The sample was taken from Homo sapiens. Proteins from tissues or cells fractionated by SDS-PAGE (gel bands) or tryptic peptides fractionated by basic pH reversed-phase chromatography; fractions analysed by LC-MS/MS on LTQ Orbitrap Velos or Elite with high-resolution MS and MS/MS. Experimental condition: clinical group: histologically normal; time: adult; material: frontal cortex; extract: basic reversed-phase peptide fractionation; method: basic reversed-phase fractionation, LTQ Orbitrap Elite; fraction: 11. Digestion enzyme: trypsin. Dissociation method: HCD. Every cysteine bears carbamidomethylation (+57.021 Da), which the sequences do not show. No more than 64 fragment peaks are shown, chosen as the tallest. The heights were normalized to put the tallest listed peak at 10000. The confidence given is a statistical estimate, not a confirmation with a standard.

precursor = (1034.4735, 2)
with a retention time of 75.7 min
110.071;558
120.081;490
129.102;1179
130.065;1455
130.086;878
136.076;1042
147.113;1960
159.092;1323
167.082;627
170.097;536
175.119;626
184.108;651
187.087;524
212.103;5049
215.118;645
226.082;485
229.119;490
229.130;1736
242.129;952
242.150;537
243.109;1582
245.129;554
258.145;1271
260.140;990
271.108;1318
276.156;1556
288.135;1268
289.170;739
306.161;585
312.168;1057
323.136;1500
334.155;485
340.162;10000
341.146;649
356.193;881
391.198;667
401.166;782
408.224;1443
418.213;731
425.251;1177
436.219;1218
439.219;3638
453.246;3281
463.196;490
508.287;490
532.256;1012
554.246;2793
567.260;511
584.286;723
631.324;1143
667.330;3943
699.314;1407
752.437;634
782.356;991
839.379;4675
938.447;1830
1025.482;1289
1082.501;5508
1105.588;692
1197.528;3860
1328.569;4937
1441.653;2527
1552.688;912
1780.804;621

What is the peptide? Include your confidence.
WTPNQLMN(deam)GSVGDLDYEK
Confidence in the match: firm, 99%
Next best: none in contention

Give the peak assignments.
129.10 [y1-H2O], 130.09 [y1-NH3], 136.08 [imm. Y], 147.11 [y1], 159.09 [imm. W], 184.11 [int(PN-CO)], 212.10 [int(PN)], 229.12 [int(DL)], 242.15 [int(QL)], 243.11 [int(NQ)], 258.15 [y2-H2O], 260.14 [a2], 276.16 [y2], 288.14 [b2], 340.16 [int(PNQ)], 356.19 [int(NQL)], 401.17 [int(GDLD)], 439.22 [y3], 453.25 [int(PNQL)], 554.25 [y4], 584.29 [int(PNQLM)], 667.33 [y5], 699.31 [int(PNQLMN(deam))], 782.36 [y6], 839.38 [y7], 938.45 [y8], 1025.48 [y9], 1082.50 [y10], 1197.53 [y11], 1328.57 [y12], 1441.65 [y13], 1552.69 [y14-NH3], 1780.80 [y16]

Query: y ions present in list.
y1, y2, y3, y4, y5, y6, y7, y8, y9, y10, y11, y12, y13 and y16.

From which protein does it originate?
Small G protein signaling modulator 1 (SGSM1, Q2NKQ1), residues 291 to 308.

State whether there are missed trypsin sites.
No.

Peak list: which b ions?
b2.